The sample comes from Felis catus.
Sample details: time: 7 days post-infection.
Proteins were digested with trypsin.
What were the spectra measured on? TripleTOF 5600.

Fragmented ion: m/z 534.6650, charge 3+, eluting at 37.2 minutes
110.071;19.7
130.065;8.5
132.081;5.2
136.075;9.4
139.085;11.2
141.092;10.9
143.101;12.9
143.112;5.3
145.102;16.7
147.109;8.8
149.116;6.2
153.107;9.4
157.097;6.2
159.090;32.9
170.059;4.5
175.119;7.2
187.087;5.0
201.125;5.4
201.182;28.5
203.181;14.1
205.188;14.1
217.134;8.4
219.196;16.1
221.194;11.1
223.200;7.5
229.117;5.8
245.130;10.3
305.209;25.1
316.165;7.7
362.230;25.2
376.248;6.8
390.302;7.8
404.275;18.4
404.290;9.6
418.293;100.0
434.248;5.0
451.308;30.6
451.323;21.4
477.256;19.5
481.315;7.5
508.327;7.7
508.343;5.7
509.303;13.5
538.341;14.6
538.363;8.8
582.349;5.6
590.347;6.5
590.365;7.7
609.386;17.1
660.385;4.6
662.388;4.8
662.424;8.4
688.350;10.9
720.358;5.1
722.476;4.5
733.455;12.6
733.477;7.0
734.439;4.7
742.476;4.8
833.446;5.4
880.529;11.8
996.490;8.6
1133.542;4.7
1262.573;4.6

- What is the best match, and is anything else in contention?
  * [iTRAQ8plex]-IPFAFIASK[iTRAQ8plex] - 99%

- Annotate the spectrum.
  451.32 y(1), 538.34 y(2), 609.39 y(3), 722.48 y(4), 418.29 b(1), 662.42 b(3), 733.46 b(4), 880.53 b(5), 390.30 a(1), 316.17 internal-PFA

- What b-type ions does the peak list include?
  b1, b3, b4 and b5.

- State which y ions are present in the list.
  y1, y2, y3 and y4.

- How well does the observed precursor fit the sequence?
  Using the theoretical m/z of 534.6674, one obtains an error of -4.4 ppm.